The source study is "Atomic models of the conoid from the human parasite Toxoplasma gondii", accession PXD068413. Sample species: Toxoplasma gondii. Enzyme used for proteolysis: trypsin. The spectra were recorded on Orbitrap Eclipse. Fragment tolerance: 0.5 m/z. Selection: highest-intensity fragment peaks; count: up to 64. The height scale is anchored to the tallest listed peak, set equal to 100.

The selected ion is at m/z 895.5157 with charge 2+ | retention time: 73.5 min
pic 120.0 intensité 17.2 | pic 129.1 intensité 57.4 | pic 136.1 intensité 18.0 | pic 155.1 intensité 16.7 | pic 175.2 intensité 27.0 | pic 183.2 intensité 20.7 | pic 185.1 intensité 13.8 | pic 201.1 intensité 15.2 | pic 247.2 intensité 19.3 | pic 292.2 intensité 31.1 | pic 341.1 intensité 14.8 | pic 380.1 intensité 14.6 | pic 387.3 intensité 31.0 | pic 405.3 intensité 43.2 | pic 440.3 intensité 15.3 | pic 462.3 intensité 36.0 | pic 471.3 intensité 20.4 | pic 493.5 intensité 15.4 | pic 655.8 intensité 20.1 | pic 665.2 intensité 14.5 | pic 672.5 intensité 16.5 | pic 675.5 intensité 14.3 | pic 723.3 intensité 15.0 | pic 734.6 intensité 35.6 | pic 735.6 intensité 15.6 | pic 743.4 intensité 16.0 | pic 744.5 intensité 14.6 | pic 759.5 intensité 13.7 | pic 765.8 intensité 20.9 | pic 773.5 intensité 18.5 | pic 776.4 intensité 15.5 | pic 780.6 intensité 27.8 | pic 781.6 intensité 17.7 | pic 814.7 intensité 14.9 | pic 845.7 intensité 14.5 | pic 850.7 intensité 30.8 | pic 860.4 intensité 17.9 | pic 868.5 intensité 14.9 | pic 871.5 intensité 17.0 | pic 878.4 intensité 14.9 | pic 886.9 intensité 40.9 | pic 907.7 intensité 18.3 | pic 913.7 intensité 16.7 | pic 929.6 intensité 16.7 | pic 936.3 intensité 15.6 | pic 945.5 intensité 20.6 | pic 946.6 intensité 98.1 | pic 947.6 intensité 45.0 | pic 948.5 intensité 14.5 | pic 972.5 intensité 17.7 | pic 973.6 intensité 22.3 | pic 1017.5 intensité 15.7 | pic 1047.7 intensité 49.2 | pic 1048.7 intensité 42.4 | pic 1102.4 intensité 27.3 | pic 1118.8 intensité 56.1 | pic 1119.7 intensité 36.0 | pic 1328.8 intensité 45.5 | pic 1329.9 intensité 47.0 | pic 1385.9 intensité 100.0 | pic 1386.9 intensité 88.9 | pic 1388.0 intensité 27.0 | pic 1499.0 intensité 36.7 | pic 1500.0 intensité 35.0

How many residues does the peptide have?
16 residues in total.

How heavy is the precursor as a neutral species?
The m/z less the proton mass (1.00728), all multiplied by 2, is 1789.017 Da.

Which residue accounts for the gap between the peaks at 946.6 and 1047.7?
It works out to 101.1, which fits threonine (T) (residue mass 101.0).

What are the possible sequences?
KYIGPIATPDYIVIAR 99%

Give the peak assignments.
y1 175.2 | y6 734.6 | y8 946.6 | y9 1047.7 | y10 1118.8 | y12 1328.8 | y12++ 665.2 | y13 1385.9 | y14 1499.0 | b2 292.2 | b3 405.3 | b4 462.3 | b6 672.5 | b7 743.4 | b9++ 471.3 | y8-NH3 929.6 | b3-H2O 387.3 | precursor-H2O++ 886.9 | imm Y 136.1 | y6 iso1 735.6 | y8 iso1 947.6 | y10 iso1 1119.7 | y12 iso1 1329.9 | y13 iso1 1386.9 | y14 iso1 1500.0

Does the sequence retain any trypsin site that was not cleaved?
1: after K1.